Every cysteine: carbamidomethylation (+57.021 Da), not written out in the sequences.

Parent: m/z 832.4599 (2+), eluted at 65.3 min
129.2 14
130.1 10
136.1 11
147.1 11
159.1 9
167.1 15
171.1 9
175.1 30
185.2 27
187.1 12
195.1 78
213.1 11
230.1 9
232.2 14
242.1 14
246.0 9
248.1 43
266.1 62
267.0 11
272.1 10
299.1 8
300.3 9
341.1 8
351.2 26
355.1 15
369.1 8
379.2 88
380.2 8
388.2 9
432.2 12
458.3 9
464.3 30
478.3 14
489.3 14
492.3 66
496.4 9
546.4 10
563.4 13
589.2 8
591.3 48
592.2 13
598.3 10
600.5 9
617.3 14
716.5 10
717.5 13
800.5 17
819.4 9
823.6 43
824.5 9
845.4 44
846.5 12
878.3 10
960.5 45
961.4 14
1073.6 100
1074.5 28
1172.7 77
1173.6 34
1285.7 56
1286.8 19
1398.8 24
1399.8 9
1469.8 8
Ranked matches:
  HGALLVLDEVQTGVGR (confidence 99%)
Mods: none
Mass error: -0.0 ppm
Intensity explained: 76%
Cleavages seen: 13 of 15
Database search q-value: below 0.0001
Source protein: Acetylornithine aminotransferase (argD, A0QYS9)
Measured neutral mass: 1662.905 Da
Fragment annotation: 167.1 a2; 175.1 y1; 195.1 b2; 232.2 y2; 248.1 b3-H2O; 266.1 b3; 351.2 a4; 379.2 b4; 380.2 b4 13C; 388.2 y4; 464.3 a5; 489.3 y5; 492.3 b5; 563.4 a6; 591.3 b6; 592.2 b6 13C; 617.3 y6; 716.5 y7; 819.4 b8; 823.6 p-H2O²⁺; 845.4 y8; 846.5 y8 13C; 960.5 y9; 961.4 y9 13C; 1073.6 y10; 1074.5 y10 13C; 1172.7 y11; 1173.6 y11 13C; 1285.7 y12; 1286.8 y12 13C; 1398.8 y13; 1399.8 y13 13C; 1469.8 y14

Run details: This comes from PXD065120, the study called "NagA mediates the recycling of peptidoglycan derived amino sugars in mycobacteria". Material from Mycolicibacterium smegmatis was analysed. Sample conditions: material: whole cells; medium: Middlebrook 7H9; time: mid-exponential phase (OD600 0.8); genotype: nagA deletion mutant. Enzymatic digestion was performed using trypsin. The measurements were made on Orbitrap Fusion. MS2 resolution: low (0.5 m/z tolerance).